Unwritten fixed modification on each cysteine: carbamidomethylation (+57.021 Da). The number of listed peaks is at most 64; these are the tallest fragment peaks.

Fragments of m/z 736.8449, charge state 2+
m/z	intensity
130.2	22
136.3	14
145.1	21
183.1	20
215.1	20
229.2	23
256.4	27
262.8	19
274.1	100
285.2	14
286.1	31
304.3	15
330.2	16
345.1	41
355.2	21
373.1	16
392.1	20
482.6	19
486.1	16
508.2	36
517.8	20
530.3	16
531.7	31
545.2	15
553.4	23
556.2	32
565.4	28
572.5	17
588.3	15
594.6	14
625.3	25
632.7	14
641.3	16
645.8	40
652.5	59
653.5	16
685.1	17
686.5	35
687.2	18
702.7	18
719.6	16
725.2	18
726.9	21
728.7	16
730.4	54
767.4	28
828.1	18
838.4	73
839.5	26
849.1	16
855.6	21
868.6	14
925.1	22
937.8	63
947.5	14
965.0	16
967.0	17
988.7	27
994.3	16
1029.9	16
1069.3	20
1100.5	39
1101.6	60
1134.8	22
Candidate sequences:
#1 SGEVYVADWYGAR (confident, 99%)
Modified residues: none | Calculated monoisotopic mass: 1471.6732 Da | Error: +1.4 ppm | Explained intensity: 34% | Bonds covered: 7 of 12 | Neutral mass: 1471.675 Da
Matched peaks:
immonium Y	136.3
b2	145.1
y2-NH3	229.2
b3	274.1
y3-H2O	285.2
a4	345.1
b4-H2O	355.2
b4	373.1
y5	652.5
y5 13C	653.5
y6	767.4
y7	838.4
y7 13C	839.5
y8	937.8
y9	1100.5

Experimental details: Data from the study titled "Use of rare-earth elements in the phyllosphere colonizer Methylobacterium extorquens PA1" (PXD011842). Sample from Methylorubrum extorquens PA1. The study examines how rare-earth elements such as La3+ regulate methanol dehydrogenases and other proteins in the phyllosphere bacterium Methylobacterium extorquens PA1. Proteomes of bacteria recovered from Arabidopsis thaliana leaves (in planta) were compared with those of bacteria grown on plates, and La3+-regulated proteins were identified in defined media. Experimental condition: strain: PA1; material: bacterial cells; setting: in planta (Arabidopsis thaliana phyllosphere). Proteins were proteolysed with trypsin. Data were collected with HCD fragmentation on Orbitrap Fusion. Expect fragment mass errors of up to 0.5 m/z.